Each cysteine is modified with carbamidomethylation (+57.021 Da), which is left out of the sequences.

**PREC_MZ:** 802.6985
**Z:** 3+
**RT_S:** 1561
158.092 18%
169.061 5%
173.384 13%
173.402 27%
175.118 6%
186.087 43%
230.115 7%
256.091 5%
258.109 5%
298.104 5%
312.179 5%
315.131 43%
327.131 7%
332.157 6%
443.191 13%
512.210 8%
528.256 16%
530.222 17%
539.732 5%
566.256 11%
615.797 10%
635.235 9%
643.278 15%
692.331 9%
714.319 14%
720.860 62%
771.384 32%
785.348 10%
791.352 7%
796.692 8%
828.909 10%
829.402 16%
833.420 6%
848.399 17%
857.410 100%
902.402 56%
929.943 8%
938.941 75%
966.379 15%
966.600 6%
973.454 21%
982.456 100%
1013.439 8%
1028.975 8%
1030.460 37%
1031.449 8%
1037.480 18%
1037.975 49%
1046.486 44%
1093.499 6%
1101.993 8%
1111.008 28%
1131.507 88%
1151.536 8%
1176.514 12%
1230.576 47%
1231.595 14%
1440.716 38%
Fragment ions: 175.118 y1 +R | 312.179 y2 +H | 528.256 y4 +SQ(deam) | 643.278 y5 +D | 714.319 y6 +A | 902.402 y8 +TS | 1030.460 y9 +Q | 1131.507 y10 +T | 566.256 y10^2 | 1230.576 y11 +V | 615.797 y11^2 | 1440.716 y13 +PI | 720.860 y13^2 | 771.384 y14^2 +T | 857.410 y16^2 +GD | 938.941 y17^2 +Y | 982.456 y18^2 +S | 1046.486 y19^2 +Q | 1111.008 y20^2 +E | 186.087 b2 +NA | 315.131 b3 +E | 443.191 b4 +Q | 530.222 b5 +S | 966.379 b9 | 1176.514 b11 +PI | 1013.439 y9-17 | 848.399 y16-18^2 | 929.943 y17-18^2 | 973.454 y18-18^2 | 1037.480 y19-18^2 | 1037.975 y19-17^2 | 1101.993 y20-18^2 | 169.061 b2-17 | 298.104 b3-17 | 512.210 b5-18 | 158.092 a2 | 796.692 precursor-18^3 | 230.115 int TQ | 258.109 int EQ
Top hit: NAEQSYGDTPIVTQTSADSQ(deam)HR - probable, 95%
Modified residues: deamidation on Q20; Chemical formula: C98H152N30O41; Calculated monoisotopic mass: 2405.0731 Da; Error: +0.2 ppm; Source protein: Long-chain-fatty-acid--CoA ligase (FEAC_00250, A0A0D8FY06); Neutral mass: 2405.074 Da; Order taken from the database: N1-A2, G7-D8, P10-I11, T15-S16, S19-Q20

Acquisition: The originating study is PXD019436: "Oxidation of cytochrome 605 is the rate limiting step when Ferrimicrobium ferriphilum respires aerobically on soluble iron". The sample was sourced from Ferrimicrobium acidiphilum DSM 19497. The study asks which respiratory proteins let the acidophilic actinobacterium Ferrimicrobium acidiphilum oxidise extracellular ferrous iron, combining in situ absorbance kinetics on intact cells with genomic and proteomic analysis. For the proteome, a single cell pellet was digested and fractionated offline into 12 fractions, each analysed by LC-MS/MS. Recorded for this sample: run type: fraction series; strain: DSM 19497; material: cells; fraction: basic reverse phase fraction 03. Proteolytic enzyme: trypsin. These are HCD spectra acquired on Orbitrap Fusion.